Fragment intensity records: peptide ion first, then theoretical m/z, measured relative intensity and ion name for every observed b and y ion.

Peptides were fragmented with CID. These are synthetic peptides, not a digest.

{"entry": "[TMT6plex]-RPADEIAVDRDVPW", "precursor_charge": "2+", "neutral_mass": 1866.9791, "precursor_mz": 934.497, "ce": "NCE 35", "mz": [302.150,386.271,401.218,491.780,554.361,598.827,669.388,672.346,676.878,734.391,783.925,787.373,798.431,832.452,886.442,911.515,957.479,982.552,1070.563,1081.620,1196.647,1199.605,1314.632,1482.722], "h": [3,12,1,1,3,5,64,39,8,100,20,3,5,7,2,5,2,2,10,3,40,51,3,22], "ion": ["y2","b1","y3","b7++","b3","b9++","b4","y5","b10++","b11++","b12++","y6","b5","b13++","y7","b6","y8","b7","y9","b8","b9","y10","y11","y13"]}

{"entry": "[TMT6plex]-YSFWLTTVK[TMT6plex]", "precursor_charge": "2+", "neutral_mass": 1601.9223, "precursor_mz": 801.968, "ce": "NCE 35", "mz": [376.276,393.234,475.344,480.266,576.392,627.334,677.440,790.524,813.413,926.497,976.603,1027.545,1123.671,1128.593,1210.703,1227.661], "h": [72,34,33,37,53,64,100,62,60,77,66,35,30,20,77,17], "ion": ["y1","b1","y2","b2","y3","b3","y4","y5","b4","b5","y6","b6","y7","b7","y8","b8"]}

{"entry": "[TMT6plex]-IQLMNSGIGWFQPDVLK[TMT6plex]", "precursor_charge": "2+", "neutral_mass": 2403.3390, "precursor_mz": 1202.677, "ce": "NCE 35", "mz": [343.254,376.276,471.313,489.360,584.397,588.428,703.455,715.437,716.414,800.508,829.480,910.982,916.512,928.567,973.534,1075.635,1086.618,1143.639,1261.714,1318.736,1329.719,1431.820,1476.787,1488.841,1575.873,1604.846,1689.916,1816.925,1820.957,1915.994,1934.041], "h": [3,19,22,19,21,52,6,24,7,100,25,8,19,15,29,40,55,27,14,61,30,9,30,22,18,61,17,27,11,10,6], "ion": ["b1","y1","b2","y2","b3","y3","y4","b4","y10++","y5","b5","y14++","b6","y6","b7","y7","b8","b9","y8","y9","b10","y10","b11","y11","y12","b12","y13","b14","y14","b15","y15"]}

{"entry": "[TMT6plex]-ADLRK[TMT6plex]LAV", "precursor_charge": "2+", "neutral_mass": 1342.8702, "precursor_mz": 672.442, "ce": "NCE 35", "mz": [301.207,302.207,343.213,408.287,416.234,464.829,522.342,529.318,578.384,613.903,659.465,685.419,815.566,928.651,1042.677,1043.677], "h": [16,7,2,3,30,100,14,2,17,52,6,3,3,26,18,43], "ion": ["b1","y3","b4++","y5++","b2","y6++","y7++","b3","b6++","b7++","y4","b4","y5","y6","b5","y7"]}

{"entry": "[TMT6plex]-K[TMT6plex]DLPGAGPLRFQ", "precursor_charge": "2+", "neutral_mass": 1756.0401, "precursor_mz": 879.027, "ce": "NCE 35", "mz": [520.829,549.340,587.428,597.866,654.408,660.383,702.455,717.404,732.459,788.441,805.993,815.539,845.463,942.516,969.613,1040.651,1055.600,1097.672,1170.627,1307.809], "h": [2,3,11,2,4,2,100,7,28,3,25,25,5,25,2,7,88,4,9,2], "ion": ["b6++","b7++","b1","b8++","b9++","y5","b2","y6","b10++","y7","b11++","b3","y8","y9","b5","b6","y10","b7","y11","b9"]}

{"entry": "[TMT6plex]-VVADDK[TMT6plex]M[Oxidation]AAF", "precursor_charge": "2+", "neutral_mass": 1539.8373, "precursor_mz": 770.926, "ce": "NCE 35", "mz": [329.239,428.307,455.196,464.244,499.344,521.757,543.832,557.276,606.810,614.371,617.349,652.868,688.386,729.398,812.454,927.481,1042.508,1086.656,1113.545,1212.613], "h": [28,20,2,1,13,2,23,2,6,76,24,23,91,100,44,41,12,2,15,23], "ion": ["b1","b2","y4","y6++","b3","y7++","b6++","y8++","y9++","b4","b7++","b8++","b9++","b5","y5","y6","y7","b6","y8","y9"]}

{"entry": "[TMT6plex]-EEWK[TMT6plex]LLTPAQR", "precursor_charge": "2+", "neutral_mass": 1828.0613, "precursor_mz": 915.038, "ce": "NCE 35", "mz": [303.178,343.203,359.213,374.215,471.267,488.255,572.315,572.842,578.374,629.384,671.414,674.335,679.908,685.399,728.434,735.935,763.953,798.483,827.982,1031.593,1144.677,1155.741,1257.761,1341.820,1358.808,1455.861,1470.863,1526.898,1654.957], "h": [4,3,23,3,72,39,62,26,5,27,100,22,50,49,7,96,28,53,47,58,59,38,76,54,85,1,22,8,39], "ion": ["y2","y6++","b1","y3","y4","b2","y5","b5++","y8++","b6++","y9++","b3","b7++","y6","b8++","y10++","b9++","y7","b10++","b4","b5","y8","b6","y9","b7","b8","y10","b9","b10"]}

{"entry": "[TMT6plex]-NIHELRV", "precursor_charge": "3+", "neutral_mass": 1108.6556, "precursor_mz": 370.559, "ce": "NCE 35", "mz": [118.086,274.187,297.682,327.190,344.213,362.203,383.732,387.271,418.745,457.297,496.796,516.314,594.356,653.373], "h": [1,3,58,37,20,28,2,40,6,95,2,100,4,5], "ion": ["y1","y2","b3++","y5++","b1","b4++","y6++","y3","b5++","b2","b6++","y4","b3","y5"]}